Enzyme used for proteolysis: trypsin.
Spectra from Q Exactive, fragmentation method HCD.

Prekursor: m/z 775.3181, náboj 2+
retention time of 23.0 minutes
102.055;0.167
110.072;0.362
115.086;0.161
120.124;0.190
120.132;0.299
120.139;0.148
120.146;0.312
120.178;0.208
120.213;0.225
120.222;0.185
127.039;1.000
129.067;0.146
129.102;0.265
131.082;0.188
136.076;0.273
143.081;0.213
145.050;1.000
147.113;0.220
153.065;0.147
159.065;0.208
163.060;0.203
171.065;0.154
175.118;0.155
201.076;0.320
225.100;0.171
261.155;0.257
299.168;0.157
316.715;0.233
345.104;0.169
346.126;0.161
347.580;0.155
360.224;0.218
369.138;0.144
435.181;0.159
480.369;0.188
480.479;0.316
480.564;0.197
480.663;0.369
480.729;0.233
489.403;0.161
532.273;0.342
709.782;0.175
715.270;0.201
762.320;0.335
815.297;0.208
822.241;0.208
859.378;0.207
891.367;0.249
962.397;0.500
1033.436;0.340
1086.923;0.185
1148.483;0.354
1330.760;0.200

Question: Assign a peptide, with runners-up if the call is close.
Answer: GGGTEDAAEDDGDVNK, very high, 99%

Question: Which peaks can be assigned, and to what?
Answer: 147.113 y1, 261.155 y2, 360.224 y3, 532.273 y5, 762.320 y7, 891.367 y8, 962.397 y9, 1033.436 y10, 1148.483 y11, 129.102 y1-H2O, 709.782 y14-NH3^2, 346.126 internal TED, 102.055 imm E